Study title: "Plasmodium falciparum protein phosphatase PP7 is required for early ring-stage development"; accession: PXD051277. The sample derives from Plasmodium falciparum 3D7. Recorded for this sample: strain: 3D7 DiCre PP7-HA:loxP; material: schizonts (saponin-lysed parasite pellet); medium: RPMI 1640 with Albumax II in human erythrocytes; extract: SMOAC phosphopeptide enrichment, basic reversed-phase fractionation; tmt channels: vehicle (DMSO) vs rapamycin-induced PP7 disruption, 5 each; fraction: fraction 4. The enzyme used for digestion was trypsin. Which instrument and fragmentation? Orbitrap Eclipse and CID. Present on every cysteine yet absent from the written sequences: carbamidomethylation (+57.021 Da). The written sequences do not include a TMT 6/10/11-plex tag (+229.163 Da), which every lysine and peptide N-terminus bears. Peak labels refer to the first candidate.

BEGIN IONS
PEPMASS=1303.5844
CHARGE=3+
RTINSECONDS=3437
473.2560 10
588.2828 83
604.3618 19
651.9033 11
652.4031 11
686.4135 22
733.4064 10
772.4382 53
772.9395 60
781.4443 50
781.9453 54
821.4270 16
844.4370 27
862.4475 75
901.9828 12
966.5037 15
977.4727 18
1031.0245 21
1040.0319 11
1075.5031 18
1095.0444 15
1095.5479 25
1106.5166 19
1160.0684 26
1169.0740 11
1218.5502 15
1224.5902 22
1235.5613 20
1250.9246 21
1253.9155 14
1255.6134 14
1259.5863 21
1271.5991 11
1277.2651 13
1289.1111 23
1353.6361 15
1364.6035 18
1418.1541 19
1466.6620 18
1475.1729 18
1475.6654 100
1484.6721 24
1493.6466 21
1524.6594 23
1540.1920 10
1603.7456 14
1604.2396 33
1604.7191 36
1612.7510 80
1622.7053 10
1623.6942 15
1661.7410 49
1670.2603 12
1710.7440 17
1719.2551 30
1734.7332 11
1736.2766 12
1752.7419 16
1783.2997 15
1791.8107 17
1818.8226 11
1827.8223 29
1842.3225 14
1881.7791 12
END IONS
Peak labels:
- y(3) +NNK, 604.3618
- y(4) +E, 733.4064
- y(5) +E, 862.4475
- y(6) +D, 977.4727
- y(7) +E, 1106.5166
- y(8) +E, 1235.5613
- y(9) +E, 1364.6035
- y(10) +E, 1493.6466
- b(2) +NE, 473.2560
- b(3) +D, 588.2828
- b(5)^2 +KK, 651.9033
- b(8)^2 +S[Phospho]GD, 821.4270
- y(5)-18, 844.4370
- b(6)-98^2, 686.4135
- b(8)-98^2, 772.4382
- b(13)-98^2, 1095.0444
- b(19)-98^2, 1475.1729
- b(5)^2 isotope, 652.4031
- b(8)-98^2 isotope, 772.9395
- b(13)-98^2 isotope, 1095.5479
Proposed sequence: NEDKKS[Phospho]GDEEEEEEEEEEDEENNK
Certainty: confident
Mods: phosphorylation on S6
Elemental formula: C144[13C]16H251N34[15N]4O72P
Calculated monoisotopic mass: 3907.7303 Da
Error: +0.3 ppm
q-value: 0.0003
Protein match: DNA/RNA-binding protein ALBA2 (ALBA2, Q8IDN4)
Position in protein: 93-116
Species: Plasmodium falciparum
Stretches of unproven order: N1-E2, S6-D8, N22-K24